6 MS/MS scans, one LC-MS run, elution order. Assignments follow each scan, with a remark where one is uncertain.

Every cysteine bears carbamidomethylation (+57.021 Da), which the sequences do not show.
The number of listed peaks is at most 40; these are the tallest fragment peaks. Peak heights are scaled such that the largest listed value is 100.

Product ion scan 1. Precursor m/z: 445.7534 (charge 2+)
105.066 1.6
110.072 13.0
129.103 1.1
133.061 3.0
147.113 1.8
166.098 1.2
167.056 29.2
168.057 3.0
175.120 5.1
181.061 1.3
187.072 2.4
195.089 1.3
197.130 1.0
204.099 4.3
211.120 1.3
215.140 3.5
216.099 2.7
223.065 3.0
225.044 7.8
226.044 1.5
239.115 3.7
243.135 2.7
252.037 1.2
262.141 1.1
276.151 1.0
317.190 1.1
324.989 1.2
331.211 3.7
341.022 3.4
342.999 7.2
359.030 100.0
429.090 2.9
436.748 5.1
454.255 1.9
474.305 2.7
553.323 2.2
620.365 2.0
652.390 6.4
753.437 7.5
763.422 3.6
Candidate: HTVVHAAR - strong
Calculated monoisotopic mass: 889.4882 Da; Precursor mass error: +4.5 ppm; Bonds covered: 6 of 7; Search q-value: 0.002; Specificity: one end was not made by the enzyme; Residues whose order the peaks leave open: none
Peak annotations:
mz,ion
110.072,immonium H
175.120,y1+
211.120,a2+
239.115,b2+
317.190,y3+
436.748,precursor-H2O++
454.255,y4+
553.323,y5+
652.390,y6+
753.437,y7+

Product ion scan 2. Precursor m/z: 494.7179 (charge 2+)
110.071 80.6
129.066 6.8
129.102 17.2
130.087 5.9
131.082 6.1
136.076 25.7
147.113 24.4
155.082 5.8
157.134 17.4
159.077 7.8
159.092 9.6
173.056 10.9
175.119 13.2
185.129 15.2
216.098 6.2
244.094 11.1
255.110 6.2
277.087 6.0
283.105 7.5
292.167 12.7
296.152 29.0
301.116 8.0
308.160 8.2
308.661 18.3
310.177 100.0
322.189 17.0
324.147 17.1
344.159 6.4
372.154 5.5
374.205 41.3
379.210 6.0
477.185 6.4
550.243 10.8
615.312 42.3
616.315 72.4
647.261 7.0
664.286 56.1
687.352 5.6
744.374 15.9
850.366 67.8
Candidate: HWNSQCR at M+1 - strong
Calculated monoisotopic mass: 986.4141 Da; Bonds covered: 4 of 6; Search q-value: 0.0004; Residues whose order the peaks leave open: S4-C6
Peak annotations:
mz,ion
110.071,immonium H
159.092,immonium W
175.119,y1+
296.152,a2+
324.147,b2+
550.243,y4+
647.261,y5-NH3+
664.286,y5+
850.366,y6+

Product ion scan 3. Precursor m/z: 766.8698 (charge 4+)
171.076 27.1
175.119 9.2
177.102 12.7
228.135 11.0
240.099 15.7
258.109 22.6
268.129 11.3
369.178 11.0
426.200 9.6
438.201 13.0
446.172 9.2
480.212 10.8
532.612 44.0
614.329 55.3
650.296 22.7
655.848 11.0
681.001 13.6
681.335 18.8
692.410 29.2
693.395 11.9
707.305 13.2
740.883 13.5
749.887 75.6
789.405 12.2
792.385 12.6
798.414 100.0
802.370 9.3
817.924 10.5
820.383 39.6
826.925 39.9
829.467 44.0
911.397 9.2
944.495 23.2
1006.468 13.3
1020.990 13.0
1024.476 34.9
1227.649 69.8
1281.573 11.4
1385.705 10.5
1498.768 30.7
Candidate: GFP[Oxidation]GPP[Oxidation]GPDGLP[Oxidation]GSMGPP[Oxidation]GTPSVDHGFLVTR - very weak
Peak annotations:
mz,ion
171.076,internal P[Oxidation]G
175.119,y1+
177.102,a2+
240.099,internal P[Oxidation]GS-H2O
258.109,internal P[Oxidation]GS
268.129,internal P[Oxidation]GP
369.178,internal PP[Oxidation]GT
438.201,internal P[Oxidation]GPP[Oxidation]G
446.172,internal P[Oxidation]GSMG
480.212,internal PP[Oxidation]GPD
532.612,y15+++
614.329,y11++
655.848,y12-H2O++
681.001,y20+++
681.335,y20+++ 13C
692.410,y6+
740.883,y14-H2O++
749.887,y14++
789.405,y15-H2O++
798.414,y15++
817.924,y16-H2O++
826.925,y16++
829.467,y7+
911.397,b10+
944.495,y8+
1006.468,b11-H2O+
1020.990,y20++
1024.476,b11+
1227.649,y11+
1281.573,b14+
1498.768,y14+

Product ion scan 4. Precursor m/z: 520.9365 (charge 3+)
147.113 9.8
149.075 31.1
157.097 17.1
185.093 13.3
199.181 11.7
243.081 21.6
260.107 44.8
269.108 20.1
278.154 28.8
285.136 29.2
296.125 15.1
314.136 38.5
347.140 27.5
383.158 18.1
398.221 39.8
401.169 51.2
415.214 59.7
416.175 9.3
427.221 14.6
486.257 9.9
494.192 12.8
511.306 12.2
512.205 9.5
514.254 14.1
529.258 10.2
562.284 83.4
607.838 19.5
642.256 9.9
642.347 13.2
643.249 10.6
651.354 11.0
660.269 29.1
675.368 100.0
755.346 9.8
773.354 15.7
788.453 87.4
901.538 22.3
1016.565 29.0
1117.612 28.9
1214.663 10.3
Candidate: MQSPTDILLFHMK - very strong
Calculated monoisotopic mass: 1559.7840 Da; Precursor mass error: +2.3 ppm; Bonds covered: 11 of 12; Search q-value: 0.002; Specificity: one end was not made by the enzyme; Residues whose order the peaks leave open: M1-Q2
Peak annotations:
mz,ion
147.113,y1+
157.097,internal SP-CO
185.093,internal SP
243.081,b2-NH3+
260.107,b2+
269.108,internal HM
278.154,y2+
285.136,internal FH
296.125,internal PTD-H2O
314.136,internal PTD
347.140,b3+
398.221,internal LFH
401.169,internal SPTD
415.214,y3+
416.175,internal FHM
427.221,internal PTDI
511.306,internal LLFH
529.258,internal LFHM
562.284,y4+
607.838,y10++
642.256,b6-H2O+
642.347,y11-H2O++
643.249,b6-NH3+
651.354,y11++
660.269,b6+
675.368,y5+
755.346,b7-H2O+
773.354,b7+
788.453,y6+
901.538,y7+
1016.565,y8+
1117.612,y9+
1214.663,y10+

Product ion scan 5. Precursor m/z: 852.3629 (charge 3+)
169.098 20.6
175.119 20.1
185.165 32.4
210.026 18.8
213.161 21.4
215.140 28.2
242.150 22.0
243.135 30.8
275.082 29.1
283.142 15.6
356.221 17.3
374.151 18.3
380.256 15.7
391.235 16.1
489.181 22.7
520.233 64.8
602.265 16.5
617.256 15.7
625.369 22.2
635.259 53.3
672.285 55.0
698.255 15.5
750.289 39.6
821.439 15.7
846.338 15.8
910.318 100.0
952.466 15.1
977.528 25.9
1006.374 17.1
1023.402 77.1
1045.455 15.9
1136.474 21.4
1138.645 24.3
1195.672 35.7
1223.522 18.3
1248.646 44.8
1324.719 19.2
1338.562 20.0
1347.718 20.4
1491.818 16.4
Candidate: NCVDIN[Deamidated]ECVLNSLLCDN[Deamidated]GQCR - moderate; alternatively NCVDINECVLN[Deamidated]SLLCDN[Deamidated]GQCR - very weak
The doubt is over which residue is modified.
Peak annotations, taking the likeliest candidate:
mz,ion
175.119,y1+
185.165,internal VL-CO
213.161,internal VL
275.082,b2+
374.151,b3+
489.181,b4+
520.233,y4+
602.265,b5+
635.259,y5+
750.289,y6+
846.338,b7+
910.318,y7+
1006.374,b8+
1023.402,y8+
1223.522,y10+

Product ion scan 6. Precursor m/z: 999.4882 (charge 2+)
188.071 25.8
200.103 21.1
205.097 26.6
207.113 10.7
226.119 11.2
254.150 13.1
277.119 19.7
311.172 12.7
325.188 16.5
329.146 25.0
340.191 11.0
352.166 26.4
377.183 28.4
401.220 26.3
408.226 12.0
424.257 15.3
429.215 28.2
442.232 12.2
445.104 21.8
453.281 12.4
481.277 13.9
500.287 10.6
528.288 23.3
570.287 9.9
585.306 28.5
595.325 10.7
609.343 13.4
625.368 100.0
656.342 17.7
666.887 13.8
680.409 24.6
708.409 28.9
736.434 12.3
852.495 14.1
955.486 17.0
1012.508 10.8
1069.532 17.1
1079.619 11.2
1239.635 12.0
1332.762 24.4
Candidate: AQELQQTGVLGAFESSFW - strong
Calculated monoisotopic mass: 1996.9531 Da; Precursor mass error: +4.4 ppm; Bonds covered: 7 of 17; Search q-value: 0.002; Specificity: one end was not made by the enzyme; Residues whose order the peaks leave open: A1-Q2, Q6-V9, L10-S16
Peak annotations:
mz,ion
200.103,b2+
205.097,y1+
329.146,b3+
352.166,y2+
442.232,b4+
570.287,b5+
955.486,b9+

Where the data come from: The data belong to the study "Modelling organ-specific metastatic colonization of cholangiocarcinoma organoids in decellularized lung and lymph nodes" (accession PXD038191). Sample species: Homo sapiens. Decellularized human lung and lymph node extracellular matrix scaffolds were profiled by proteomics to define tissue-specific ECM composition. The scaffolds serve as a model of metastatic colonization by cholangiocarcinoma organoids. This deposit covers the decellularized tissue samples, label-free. Conditions of this sample: material: decellularized lung tissue. Digestion enzyme: trypsin. The measurements used Orbitrap Fusion Lumos as the mass spectrometer and HCD for fragmentation.